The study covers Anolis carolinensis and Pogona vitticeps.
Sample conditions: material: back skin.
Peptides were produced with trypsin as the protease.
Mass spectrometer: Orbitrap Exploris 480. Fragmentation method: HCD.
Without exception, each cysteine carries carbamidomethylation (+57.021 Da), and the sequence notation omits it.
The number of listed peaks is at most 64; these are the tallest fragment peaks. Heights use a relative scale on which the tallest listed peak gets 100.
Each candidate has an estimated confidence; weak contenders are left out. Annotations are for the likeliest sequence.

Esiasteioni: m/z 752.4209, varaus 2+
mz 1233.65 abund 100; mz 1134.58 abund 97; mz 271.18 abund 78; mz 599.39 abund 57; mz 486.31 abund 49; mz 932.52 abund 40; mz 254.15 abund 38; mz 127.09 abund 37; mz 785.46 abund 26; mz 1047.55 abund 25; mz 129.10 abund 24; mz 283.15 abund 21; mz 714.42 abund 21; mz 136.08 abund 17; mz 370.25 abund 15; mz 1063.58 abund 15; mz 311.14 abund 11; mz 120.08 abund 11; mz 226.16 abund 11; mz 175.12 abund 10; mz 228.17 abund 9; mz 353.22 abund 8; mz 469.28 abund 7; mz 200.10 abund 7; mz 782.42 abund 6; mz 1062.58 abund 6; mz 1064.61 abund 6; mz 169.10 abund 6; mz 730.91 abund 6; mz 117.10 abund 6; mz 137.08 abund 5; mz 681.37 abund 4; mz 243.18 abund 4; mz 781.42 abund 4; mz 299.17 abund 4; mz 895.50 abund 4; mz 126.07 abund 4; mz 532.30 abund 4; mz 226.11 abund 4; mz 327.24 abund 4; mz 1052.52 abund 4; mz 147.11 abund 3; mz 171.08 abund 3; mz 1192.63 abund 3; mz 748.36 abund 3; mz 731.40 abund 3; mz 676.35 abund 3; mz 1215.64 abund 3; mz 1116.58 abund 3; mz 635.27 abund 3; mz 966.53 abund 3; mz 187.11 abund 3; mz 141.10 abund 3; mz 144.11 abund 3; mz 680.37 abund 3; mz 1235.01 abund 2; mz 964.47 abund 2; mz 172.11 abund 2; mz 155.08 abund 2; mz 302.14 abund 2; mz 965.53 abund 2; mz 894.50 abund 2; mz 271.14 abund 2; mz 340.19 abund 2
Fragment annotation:
  120.08 Imm-F
  169.10 internal VS-18
  175.12 y1
  187.11 internal VS
  243.18 a2
  254.15 b2-17
  271.18 b2
  302.14 internal VSD
  353.22 b3-17
  370.25 b3
  469.28 y4-17
  486.31 y4
  599.39 y5
  714.42 y6
  785.46 y7
  932.52 y8
  1047.55 y9
  1116.58 y10-18
  1134.58 y10
  1215.64 y11-18
  1233.65 y11
Interpretation: VK[Carbamyl]VSDFADIPTLR
Assignment confidence: 85%
Other possibilities: [Carbamyl]-VKVSDFADIPTLR, 5%
Positional isomers that this scan does not fully resolve.
Mods: carbamylation on K2 | Formula: C67H110N18O21 | Calculated monoisotopic mass: 1502.8093 Da | Precursor mass error: +11.9 ppm | Share of listed intensity explained: 69% | Bond coverage: 9 of 12 | Source protein: Mimecan (OGN, A0A6J0UNM0) | Protein's organism: Pogona vitticeps | Measured neutral mass: 1502.827 Da | Order not fixed by the main ion series: V1-K2, P10-L12